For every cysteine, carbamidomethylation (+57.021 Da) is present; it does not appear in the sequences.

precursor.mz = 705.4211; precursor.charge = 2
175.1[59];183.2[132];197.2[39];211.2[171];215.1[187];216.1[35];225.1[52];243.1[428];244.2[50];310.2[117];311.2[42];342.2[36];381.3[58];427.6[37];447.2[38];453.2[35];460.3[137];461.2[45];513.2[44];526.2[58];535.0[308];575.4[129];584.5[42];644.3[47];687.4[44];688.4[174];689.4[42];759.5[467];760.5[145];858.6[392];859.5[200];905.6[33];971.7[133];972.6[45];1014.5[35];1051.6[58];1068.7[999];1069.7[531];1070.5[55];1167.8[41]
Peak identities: 175.1 y1, 460.3 y4, 575.4 y5, 688.4 y6, 759.5 y7, 858.6 y8, 971.7 y9, 1068.7 y10, 535.0 y10(2+), 1167.8 y11, 584.5 y11(2+), 243.1 b2, 342.2 b3, 1051.6 y10-17, 225.1 b2-18, 215.1 a2, 461.2 y4 M+1, 689.4 y6 M+1, 760.5 y7 M+1, 859.5 y8 M+1, 972.6 y9 M+1, 1069.7 y10 M+1
Peptide call: ELVPLVALDATIR (secure, 99%)
Chemical formula: C64H112N16O19 | Error: -0.9 ppm | Intensity explained: 81% | Bond coverage: 9 of 12 | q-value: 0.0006 | Observed mass: 1408.828 Da | Residues whose order the peaks leave open: E1-L2, A10-I12

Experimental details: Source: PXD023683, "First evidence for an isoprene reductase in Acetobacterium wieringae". Sample conditions: organism: enrichment culture (Acetobacterium wieringae and Comamonas sp.); material: cells; medium: H2/bicarbonate minimal medium; treatment: isoprene; time: 10 days. Peptides were generated by digestion with trypsin. The peptide ions were fragmented by HCD; the mass spectrometer was Orbitrap Fusion Lumos. Expect fragment mass errors of up to 0.5 m/z.